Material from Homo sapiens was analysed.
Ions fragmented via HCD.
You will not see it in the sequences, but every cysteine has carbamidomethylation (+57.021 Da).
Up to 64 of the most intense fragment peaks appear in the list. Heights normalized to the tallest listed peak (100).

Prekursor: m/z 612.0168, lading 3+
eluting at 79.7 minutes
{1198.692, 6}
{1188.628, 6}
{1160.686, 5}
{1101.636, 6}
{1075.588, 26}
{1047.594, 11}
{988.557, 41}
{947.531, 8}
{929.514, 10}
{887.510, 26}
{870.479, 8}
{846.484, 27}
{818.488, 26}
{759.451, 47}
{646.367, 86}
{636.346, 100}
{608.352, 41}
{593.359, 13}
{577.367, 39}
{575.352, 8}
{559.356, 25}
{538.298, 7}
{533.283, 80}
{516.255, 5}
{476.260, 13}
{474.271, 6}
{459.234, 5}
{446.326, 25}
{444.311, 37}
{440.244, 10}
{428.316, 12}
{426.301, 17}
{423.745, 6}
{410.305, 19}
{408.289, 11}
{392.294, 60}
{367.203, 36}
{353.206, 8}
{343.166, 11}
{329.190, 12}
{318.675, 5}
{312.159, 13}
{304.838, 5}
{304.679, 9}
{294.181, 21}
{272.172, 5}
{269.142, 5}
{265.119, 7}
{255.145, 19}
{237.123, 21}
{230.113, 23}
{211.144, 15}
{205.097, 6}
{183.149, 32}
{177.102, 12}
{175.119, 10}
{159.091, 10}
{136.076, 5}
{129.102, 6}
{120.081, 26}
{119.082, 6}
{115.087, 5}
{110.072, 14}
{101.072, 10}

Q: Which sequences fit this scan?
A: ADRPPVPITQILGFGPR
Posterior probability: 99%

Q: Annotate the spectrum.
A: {"101.072": "imm. Q", "120.081": "imm. F", "175.119": "y1+", "177.102": "GF-CO internal", "183.149": "PI-CO internal", "205.097": "GF internal", "211.144": "PI internal", "230.113": "TQ internal", "255.145": "y2-NH3+", "269.142": "b5++", "272.172": "y2+", "294.181": "PPV internal", "318.675": "b6++", "329.190": "y3+", "367.203": "b7++", "423.745": "b8++", "459.234": "y4-NH3+", "474.271": "b9++", "476.260": "y4+", "516.255": "y5-NH3+", "533.283": "y5+", "538.298": "b10++", "608.352": "a6+", "636.346": "b6+", "646.367": "y6+", "759.451": "y7+", "818.488": "a8+", "846.484": "b8+", "870.479": "y8-NH3+", "887.510": "y8+", "929.514": "b9-H2O+", "947.531": "b9+", "988.557": "y9+", "1047.594": "a10+", "1075.588": "b10+", "1101.636": "y10+", "1198.692": "y11+"}

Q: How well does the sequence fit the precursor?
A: Taking 612.0160 as the calculated m/z, the error equals +1.3 ppm.

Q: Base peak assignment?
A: The peak at m/z 636.346 is the ion b6+, which here means the first 6 residues (ADRPPV), charge 1+.

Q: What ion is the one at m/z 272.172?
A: The ion observed at m/z 272.172 is y2+. It represents the last 2 residues (PR), charge 1+.

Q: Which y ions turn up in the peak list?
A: y1, y2, y3, y4, y5, y6, y7, y8, y9, y10 and y11.